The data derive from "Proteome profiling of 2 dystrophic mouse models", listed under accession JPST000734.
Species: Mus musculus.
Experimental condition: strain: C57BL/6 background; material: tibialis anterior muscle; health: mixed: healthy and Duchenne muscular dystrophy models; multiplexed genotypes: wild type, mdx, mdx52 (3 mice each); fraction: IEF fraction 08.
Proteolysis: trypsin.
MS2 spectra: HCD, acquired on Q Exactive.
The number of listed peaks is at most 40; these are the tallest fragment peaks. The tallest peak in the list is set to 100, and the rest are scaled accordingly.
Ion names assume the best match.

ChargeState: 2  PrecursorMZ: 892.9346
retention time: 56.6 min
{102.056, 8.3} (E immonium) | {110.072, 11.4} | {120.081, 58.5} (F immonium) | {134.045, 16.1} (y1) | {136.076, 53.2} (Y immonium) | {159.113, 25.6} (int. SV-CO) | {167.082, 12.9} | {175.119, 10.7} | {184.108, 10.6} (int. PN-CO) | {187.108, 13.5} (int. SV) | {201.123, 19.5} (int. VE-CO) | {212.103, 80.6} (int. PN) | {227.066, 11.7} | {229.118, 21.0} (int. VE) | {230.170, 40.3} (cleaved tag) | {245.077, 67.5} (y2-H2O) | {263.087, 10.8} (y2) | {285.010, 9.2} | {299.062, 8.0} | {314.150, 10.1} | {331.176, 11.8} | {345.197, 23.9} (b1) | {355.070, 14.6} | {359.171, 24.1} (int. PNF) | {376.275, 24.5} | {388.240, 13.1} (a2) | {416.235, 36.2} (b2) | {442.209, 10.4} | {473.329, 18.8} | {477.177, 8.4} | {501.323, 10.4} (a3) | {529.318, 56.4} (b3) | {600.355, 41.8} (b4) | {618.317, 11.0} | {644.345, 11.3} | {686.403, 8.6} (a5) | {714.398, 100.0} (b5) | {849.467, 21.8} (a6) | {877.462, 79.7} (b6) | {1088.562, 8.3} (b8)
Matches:
  (+229.16)-DALANYPNFTSVED (confidence 0.99)
Mods: a TMT 6/10/11-plex tag on the N-terminus; Molecular formula: C76[13C]4H118N17[15N]O28; Monoisotopic mass: 1783.8467 Da; Error: +4.4 ppm; Explained intensity: 82%; Organism: Mus musculus; Measured neutral mass: 1783.855 Da; Peptide ends: one end was not made by the enzyme; Residues whose order the peaks leave open: P7-N8, F9-V12